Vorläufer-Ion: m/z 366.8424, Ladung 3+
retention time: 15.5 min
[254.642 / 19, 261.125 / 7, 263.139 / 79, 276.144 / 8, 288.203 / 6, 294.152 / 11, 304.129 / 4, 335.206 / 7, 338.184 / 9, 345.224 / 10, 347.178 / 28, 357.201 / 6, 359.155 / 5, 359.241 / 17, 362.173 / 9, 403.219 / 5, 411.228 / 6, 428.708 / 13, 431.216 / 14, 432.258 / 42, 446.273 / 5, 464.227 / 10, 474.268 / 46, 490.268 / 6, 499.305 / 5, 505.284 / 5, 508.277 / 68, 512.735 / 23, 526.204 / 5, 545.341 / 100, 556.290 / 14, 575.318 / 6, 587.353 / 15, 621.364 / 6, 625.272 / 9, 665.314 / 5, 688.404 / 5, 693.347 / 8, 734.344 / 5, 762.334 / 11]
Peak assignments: 263.139 y2 +PF, 556.290 y5 +GVH, 693.347 y6 +H, 347.178 y6^2+, 428.708 y7^2+ +Y, 464.227 y8^2+ +A, 512.735 y9-NH3^2+, 526.204 b5-NH3, 431.216 HGVH internal
What it could be:
  GNAYHGVHPF, near certain, 99%
Modifications: none
Formula: C51H67N15O13
Calculated mass: 1097.5043 Da
Matched intensity: 29%
Bond coverage: 5 of 9
Organism: Myxococcus xanthus
Termini: one end was not made by the enzyme

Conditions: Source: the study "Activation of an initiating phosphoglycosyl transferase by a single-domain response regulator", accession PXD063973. Organism: Myxococcus xanthus DK 1622. Sample conditions: strain: DK1622 background; material: cells. Peptides were generated by digestion with trypsin. Instrument = Orbitrap Exploris 480; fragmentation = HCD.